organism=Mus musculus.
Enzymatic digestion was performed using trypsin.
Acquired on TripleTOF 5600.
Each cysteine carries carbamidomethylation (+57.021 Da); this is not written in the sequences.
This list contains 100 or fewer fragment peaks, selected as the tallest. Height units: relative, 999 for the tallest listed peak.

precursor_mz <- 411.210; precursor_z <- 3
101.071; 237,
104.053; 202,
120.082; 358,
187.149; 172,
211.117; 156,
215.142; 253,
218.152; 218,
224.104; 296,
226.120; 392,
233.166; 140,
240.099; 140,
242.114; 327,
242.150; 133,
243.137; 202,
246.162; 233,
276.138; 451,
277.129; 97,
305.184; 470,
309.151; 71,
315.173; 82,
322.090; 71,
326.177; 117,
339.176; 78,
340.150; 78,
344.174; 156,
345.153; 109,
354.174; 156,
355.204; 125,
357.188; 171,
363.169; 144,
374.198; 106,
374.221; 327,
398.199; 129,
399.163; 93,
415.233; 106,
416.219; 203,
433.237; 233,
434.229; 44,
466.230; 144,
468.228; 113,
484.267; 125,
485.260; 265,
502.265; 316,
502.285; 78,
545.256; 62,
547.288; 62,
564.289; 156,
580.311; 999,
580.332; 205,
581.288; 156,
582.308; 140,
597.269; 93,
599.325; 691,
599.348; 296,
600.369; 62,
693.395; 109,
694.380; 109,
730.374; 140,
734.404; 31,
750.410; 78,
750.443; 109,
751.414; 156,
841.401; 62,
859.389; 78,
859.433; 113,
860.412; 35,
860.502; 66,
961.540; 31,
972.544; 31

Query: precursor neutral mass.
Neutral mass = 3 × (m/z − 1.00728) = 1230.608 Da.

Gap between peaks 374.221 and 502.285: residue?
A difference of 128.064 is observed; it matches glutamine (Q), residue mass 128.059.

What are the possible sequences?
- ASTIEMPQQAR	99%

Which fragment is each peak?
246.162 y2+, 374.221 y3+, 502.285 y4+, 599.325 y5+, 730.374 y6+, 859.389 y7+, 972.544 y8+, 502.265 b5+, 357.188 y3-NH3+, 484.267 y4-H2O+, 485.260 y4-NH3+, 243.137 y4-NH3++, 582.308 y5-NH3+, 242.114 b3-H2O+, 355.204 b4-H2O+, 841.401 b8-NH3+, 101.071 imm(Q), 104.053 imm(M)

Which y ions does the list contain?
y2, y3, y4, y5, y6, y7 and y8.

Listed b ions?
b5.

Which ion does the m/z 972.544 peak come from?
m/z 972.544 is labelled y8+, which refers to the last 8 residues (IEMPQQAR), charge 1+.

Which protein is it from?
Phospholamban (Pln, P61014), residues 15 to 25.